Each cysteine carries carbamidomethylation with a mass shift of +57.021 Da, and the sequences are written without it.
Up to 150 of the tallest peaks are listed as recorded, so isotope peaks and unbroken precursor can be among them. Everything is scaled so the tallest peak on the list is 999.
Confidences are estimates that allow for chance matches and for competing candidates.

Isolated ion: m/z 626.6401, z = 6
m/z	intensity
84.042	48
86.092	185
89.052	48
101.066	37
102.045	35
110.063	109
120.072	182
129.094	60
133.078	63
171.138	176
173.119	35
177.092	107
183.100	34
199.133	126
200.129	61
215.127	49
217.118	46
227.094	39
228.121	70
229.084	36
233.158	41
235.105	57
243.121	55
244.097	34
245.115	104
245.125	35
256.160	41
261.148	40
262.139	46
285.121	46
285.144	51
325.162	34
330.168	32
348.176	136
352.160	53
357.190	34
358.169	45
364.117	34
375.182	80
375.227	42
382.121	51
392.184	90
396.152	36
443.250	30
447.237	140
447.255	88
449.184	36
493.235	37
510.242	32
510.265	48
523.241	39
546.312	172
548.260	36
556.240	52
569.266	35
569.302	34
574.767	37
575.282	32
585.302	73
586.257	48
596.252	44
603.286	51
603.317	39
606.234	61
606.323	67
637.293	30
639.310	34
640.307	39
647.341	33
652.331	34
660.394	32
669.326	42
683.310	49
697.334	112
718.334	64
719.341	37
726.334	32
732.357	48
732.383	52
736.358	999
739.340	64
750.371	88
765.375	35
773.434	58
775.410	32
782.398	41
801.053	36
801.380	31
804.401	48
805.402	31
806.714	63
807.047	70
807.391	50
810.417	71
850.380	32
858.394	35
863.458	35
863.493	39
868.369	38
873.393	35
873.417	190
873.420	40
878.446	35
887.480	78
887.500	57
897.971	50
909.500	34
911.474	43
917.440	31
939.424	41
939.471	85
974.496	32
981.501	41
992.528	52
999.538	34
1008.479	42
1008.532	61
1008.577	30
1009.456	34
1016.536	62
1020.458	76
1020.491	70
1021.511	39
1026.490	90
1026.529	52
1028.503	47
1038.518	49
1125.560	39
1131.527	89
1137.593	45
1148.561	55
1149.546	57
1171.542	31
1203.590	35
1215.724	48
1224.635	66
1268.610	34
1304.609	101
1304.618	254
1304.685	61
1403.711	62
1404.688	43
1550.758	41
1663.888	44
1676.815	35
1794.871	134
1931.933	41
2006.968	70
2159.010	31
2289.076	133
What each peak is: 245.125 [y2-NH3], 256.160 [b3], 447.237 [b9-H2O++], 493.235 [y4-NH3], 510.242 [internal QFHP], 510.265 [y4], 574.767 [y9++], 639.310 [y5], 718.334 [y6-H2O], 719.341 [y6-H2O M+1], 736.358 [y6], 806.714 [y20+++], 807.047 [y20+++ M+1], 873.420 [y7], 911.474 [b9], 939.471 [precursor++++], 1020.491 [y8], 1131.527 [y9-NH3], 1148.561 [y9], 1224.635 [b12], 1304.618 [y11], 1403.711 [y12], 1550.758 [y13], 1676.815 [y29++], 1794.871 [y15], 1931.933 [y16], 2159.010 [y18-NH3], 2289.076 [y19]
Call: VVGFGSNHLIEAIELEDHPFFVGVQFHPEFTSR
Confidence: 90%
Modifications: none | Formula: C175H252N44O49 | Calculated mass: 3753.8580 Da | Bond coverage: 17 of 32 | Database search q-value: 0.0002 | Protein: CTP synthase (pyrG, O25116) | Neutral mass: 3753.797 Da | Order taken from the database: V1-G3, G5-L9, I10-A12, L15-D17, P19-F20, G23-V24, F30-R33

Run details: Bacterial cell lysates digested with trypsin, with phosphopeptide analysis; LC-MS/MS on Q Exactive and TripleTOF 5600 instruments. Sample conditions: organism: Helicobacter pylori. Enzyme used for proteolysis: trypsin.